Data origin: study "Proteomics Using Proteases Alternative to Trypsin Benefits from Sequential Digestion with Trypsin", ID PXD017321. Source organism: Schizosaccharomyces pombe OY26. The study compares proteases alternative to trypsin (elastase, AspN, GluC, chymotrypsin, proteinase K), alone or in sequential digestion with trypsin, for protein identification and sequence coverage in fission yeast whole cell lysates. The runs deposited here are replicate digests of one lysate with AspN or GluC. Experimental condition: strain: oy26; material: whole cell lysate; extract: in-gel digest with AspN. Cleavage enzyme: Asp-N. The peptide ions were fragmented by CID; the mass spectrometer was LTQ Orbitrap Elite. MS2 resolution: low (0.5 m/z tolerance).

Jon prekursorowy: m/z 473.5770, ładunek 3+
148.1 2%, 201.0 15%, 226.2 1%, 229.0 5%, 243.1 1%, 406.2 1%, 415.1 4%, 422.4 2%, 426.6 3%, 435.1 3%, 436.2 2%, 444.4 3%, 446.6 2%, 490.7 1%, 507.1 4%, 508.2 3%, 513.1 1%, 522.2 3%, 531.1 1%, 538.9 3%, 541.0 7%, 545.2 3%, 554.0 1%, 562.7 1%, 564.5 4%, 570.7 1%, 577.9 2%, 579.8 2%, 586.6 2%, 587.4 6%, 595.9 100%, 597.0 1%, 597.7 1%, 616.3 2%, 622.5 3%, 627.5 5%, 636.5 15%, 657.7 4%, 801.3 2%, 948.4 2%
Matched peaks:
201.0: a2
229.0: b2
426.6: y7^2
538.9: y9^2
579.8: b10^2
595.9: y10^2
627.5: b11-18^2
636.5: b11^2
948.4: y8
Ranking: {"DINKPEDKAFIE": "99%"}
Molecular formula: C63H99N15O22 | Theoretical neutral mass: 1417.7089 Da | Share of listed intensity explained: 66% | Backbone bonds with an ion: 6 of 11 | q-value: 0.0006 | From protein: Elongation factor 1-gamma (tef3, P40921) | Residues: 377-388 | Protein's organism: Schizosaccharomyces pombe | Order taken from the database: D1-I2, E6-F10